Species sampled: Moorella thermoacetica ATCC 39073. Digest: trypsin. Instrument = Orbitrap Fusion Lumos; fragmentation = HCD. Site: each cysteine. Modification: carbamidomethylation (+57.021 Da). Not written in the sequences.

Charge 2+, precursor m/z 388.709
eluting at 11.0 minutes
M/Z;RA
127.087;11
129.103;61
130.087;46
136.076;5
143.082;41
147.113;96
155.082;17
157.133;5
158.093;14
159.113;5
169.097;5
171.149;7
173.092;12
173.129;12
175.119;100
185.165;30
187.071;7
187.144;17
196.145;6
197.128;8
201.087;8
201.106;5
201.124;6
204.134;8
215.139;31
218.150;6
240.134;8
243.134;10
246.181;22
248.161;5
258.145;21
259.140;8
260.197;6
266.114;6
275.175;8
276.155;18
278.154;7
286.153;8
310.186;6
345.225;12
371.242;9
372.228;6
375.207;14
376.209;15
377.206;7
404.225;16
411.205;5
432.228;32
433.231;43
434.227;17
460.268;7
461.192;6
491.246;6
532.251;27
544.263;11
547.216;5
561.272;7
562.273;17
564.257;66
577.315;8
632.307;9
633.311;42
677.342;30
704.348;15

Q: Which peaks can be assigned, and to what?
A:
y1 +K	147.113
y2 +T	248.161
y3 +E	377.206
y4 +G	434.227
y5 +G	491.246
y7 +SV	677.342
y1-H2O	129.103
y1-NH3	130.087
b2-H2O	169.097
a2	159.113

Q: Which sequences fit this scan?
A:
- VSVGGETK, probability 90%
Probable co-eluting peptide: AAAEGPMK, 2+, precursor 387.69. Ions: b2 143.082, y2 278.154, y3 375.207, y4 432.228, y5 561.272, y6 632.307